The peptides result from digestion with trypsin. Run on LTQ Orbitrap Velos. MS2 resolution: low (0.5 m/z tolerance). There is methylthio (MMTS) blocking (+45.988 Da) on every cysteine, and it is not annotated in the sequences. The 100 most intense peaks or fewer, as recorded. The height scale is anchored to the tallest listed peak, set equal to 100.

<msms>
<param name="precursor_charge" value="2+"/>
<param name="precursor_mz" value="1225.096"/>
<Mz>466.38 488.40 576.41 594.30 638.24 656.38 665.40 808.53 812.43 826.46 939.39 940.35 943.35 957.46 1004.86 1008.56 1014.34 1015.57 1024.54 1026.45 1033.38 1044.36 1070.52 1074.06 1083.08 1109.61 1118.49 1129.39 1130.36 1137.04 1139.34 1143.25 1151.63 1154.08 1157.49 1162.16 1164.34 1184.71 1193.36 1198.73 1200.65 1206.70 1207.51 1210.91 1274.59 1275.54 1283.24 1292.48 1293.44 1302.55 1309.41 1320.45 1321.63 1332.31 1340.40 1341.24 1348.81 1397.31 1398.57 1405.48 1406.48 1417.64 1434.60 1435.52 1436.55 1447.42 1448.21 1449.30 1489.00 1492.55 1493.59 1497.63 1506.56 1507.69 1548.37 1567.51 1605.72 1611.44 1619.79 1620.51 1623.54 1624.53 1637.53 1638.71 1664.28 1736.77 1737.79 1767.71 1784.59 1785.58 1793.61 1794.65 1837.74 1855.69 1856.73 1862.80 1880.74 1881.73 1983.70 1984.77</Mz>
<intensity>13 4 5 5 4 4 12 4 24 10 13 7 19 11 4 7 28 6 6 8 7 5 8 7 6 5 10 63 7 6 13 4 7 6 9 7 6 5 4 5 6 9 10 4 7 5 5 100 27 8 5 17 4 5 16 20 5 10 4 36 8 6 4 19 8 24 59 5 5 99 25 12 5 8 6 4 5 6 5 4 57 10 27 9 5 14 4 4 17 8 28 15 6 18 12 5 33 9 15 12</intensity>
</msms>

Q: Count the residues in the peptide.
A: Length: 24 residues.

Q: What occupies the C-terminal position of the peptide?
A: K, lysine.

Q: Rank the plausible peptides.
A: AAAAVGQSGLMSLYDAMFAQYGVK
Confidence: secure

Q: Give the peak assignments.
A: y5 = 594.30, y6 = 665.40, y8 = 943.35, y9 = 1014.34, y10 = 1129.39, y11 = 1292.48, y12 = 1405.48, y13 = 1492.55, y14 = 1623.54, y15 = 1736.77, y16 = 1793.61, y17 = 1880.74, y18^2 = 1004.86, y19^2 = 1033.38, y21^2 = 1118.49, y22^2 = 1154.08, b10 = 826.46, b11 = 957.46, b12 = 1044.36, b13 = 1157.49, b14 = 1320.45, b15 = 1435.52, b16 = 1506.56, b17 = 1637.53, b18 = 1784.59, b19 = 1855.69, b20 = 1983.70, y14-H2O = 1605.72, y17-H2O = 1862.80, b8-H2O = 638.24, b11-H2O = 939.39, b12-H2O = 1026.45, b13-H2O = 1139.34, b14-H2O = 1302.55, b15-H2O = 1417.64, b17-NH3 = 1620.51, b18-NH3 = 1767.71, b19-H2O = 1837.74, y14^2 or y7 = 812.43, y10+i = 1130.36, y11+i = 1293.44, b14+i = 1321.63, y12+i = 1406.48, b15+i = 1436.55, y13+i = 1493.59, y14+i = 1624.53, b17+i = 1638.71, y15+i = 1737.79, b18+i = 1785.58, y16+i = 1794.65, b19+i = 1856.73, y17+i = 1881.73, b20+i = 1984.77

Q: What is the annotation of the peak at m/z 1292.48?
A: mz=1292.48; ion=y11; description=the last 11 residues (YDAMFAQYGVK), charge 1+

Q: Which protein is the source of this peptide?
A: Delta-1-pyrroline-5-carboxylate synthase (BEMITA_LOCUS339, A0A9N9ZZY5), residues 175 to 198.

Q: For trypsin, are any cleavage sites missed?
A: Count: 0.

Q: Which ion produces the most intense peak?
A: The peak at m/z 1292.48 is the ion y11, which here means the last 11 residues (YDAMFAQYGVK), charge 1+.